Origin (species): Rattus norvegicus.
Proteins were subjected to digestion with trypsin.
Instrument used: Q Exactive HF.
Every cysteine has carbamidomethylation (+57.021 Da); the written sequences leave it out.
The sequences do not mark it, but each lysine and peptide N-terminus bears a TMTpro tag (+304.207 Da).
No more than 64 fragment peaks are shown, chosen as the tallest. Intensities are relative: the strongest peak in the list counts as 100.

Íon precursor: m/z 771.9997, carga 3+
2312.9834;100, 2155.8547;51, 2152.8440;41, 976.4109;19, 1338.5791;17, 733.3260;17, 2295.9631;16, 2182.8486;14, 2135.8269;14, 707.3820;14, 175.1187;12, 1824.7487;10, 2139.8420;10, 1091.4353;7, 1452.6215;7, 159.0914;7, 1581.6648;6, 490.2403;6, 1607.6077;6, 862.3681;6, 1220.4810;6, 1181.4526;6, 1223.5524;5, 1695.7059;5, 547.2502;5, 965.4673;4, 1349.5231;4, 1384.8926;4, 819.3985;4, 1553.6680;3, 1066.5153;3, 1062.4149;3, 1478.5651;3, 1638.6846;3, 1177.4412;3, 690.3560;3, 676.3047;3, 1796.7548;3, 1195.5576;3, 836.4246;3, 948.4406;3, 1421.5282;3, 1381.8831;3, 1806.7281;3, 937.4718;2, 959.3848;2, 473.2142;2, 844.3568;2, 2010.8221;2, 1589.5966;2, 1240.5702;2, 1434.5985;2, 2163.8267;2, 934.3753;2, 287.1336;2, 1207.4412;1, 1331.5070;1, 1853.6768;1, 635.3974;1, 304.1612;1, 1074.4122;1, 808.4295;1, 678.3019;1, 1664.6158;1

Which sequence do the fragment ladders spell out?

With m/z 771.9997 and charge 3+, the precursor has a neutral mass of 2312.977 Da.

Beginning at water plus a proton (19.018), read the y ions from the C-terminus:
y1 175.1187: +156.1009 = R
y2 304.1612: +129.0425 = E
y3 490.2403: +186.0791 = W
y(n) 676.3047: +186.0644 = maybe W, or A + D, or E + G; order not shown
y(n) 733.3260: +57.0213 = G
y(n) 862.3681: +129.0421 = E
y(n) 976.4109: +114.0428 = N
y(n) 1091.4353: +115.0244 = D
y(n) 1220.4810: +129.0457 = E
y(n) 1349.5231: +129.0421 = E
y(n) 1478.5651: +129.0420 = E
y(n) 1607.6077: +129.0426 = E
y(n) 1853.6768: +246.0691 = maybe D + M; order not shown
End of the y ladder to MH+: 460.31 = R with the terminal +304.21

From a start of one proton (1.007), the b ions read from the N-terminal end:
b(n) 707.3820: +706.3747 = an unread stretch
b(n) 836.4246: +129.0426 = E
b(n) 965.4673: +129.0427 = E
b(n) 1223.5524: +258.0851 = a gap consistent with E + E
b(n) 1338.5791: +115.0267 = D
b(n) 1452.6215: +114.0424 = N
b(n) 1581.6648: +129.0433 = E
b(n) 1638.6846: +57.0198 = G
b(n) 1695.7059: +57.0213 = G
b(n) 1824.7487: +129.0428 = E
b(n) 2010.8221: +186.0734 = W
Going from the last b ion to the whole peptide (MH+ minus water): 285.15 = maybe E + R, or V + W; order not shown

What the steps support is R[246.0691]EEEEDNEGGEWER; they leave the rest open.

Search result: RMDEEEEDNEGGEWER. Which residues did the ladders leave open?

MD weighs 246.067, for the gap of 246.0691.
Calculated mass 2312.978 Da; observed 2312.977 Da.

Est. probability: 99%
What each peak is:
159.09: Imm-W
175.12: y1
287.13: y2-NH3
304.16: y2
473.21: y3-NH3
490.24: y3
676.30: y5
690.36: b3-NH3
707.38: b3
733.33: y6
808.43: a4
819.40: b4-NH3
836.42: b4
844.36: y7-H2O
862.37: y7
937.47: a5
948.44: b5-NH3
959.38: y8-NH3
965.47: b5
976.41: y8
1074.41: y9-NH3
1091.44: y9
1195.56: a7
1220.48: y10
1223.55: b7
1331.51: y11-H2O
1338.58: b8
1349.52: y11
1434.60: b9-H2O
1452.62: b9
1478.57: y12
1553.67: a10
1581.66: b10
1589.60: y13-H2O
1607.61: y13
1638.68: b11
1695.71: b12
1796.75: a13
1806.73: b13-H2O
1824.75: b13
1853.68: y15
2010.82: b14